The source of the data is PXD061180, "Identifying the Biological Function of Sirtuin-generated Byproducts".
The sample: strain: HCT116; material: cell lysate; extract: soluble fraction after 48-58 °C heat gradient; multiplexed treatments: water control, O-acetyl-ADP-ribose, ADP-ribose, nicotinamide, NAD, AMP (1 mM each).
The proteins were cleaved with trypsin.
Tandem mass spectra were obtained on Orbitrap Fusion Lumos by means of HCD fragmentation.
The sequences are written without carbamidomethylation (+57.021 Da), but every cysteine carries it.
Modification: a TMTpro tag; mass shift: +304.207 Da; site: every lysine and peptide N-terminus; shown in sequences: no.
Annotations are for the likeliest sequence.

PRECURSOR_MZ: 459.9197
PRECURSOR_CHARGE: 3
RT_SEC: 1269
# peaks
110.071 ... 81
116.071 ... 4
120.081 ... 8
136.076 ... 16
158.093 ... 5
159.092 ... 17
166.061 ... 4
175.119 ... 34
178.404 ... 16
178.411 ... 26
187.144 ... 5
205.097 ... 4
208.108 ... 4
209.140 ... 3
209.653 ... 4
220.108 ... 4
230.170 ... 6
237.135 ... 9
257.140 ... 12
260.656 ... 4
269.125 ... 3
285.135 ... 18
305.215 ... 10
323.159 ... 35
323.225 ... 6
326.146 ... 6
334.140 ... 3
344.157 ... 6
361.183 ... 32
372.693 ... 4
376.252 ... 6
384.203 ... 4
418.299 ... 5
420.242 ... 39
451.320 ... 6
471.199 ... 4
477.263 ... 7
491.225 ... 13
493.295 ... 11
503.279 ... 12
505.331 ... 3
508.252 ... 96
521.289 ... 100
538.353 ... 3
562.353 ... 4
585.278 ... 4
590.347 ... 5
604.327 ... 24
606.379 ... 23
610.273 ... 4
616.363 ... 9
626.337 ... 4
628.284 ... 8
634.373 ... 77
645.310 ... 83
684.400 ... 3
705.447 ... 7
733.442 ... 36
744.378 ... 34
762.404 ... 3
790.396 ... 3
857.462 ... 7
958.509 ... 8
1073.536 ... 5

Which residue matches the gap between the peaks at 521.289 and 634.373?
The match is leucine or isoleucine (L/I): gap 113.084, residue mass 113.084.

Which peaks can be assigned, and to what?
ion	m/z
immonium H	110.071
immonium F	120.081
y1-17	158.093
y1	175.119
int. FG	205.097
int. VH-28	209.140
int. VH	237.135
int. HF-28	257.140
int. HF	285.135
cleaved tag	305.215
y5^2	323.159
int. FGE	334.140
y3-17	344.157
y3	361.183
y6^2	372.693
int. VHF	384.203
b1	420.242
int. HFGE	471.199
y4-17	491.225
a2	493.295
b2-18	503.279
y4	508.252
b2	521.289
a3	606.379
b3-18	616.363
y5-17	628.284
b3	634.373
y5	645.310
a4	705.447
b4	733.442
y6	744.378
y7	857.462
y8	958.509

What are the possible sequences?
DTIVHFGER
Reliability: 0.99

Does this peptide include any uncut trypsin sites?
None were missed.

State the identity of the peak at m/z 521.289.
You are looking at b2 at m/z 521.289, which corresponds to the first 2 residues (DT), charge 1+.

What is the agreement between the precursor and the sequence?
We calculate m/z 459.9197, so the error is 0.0 ppm.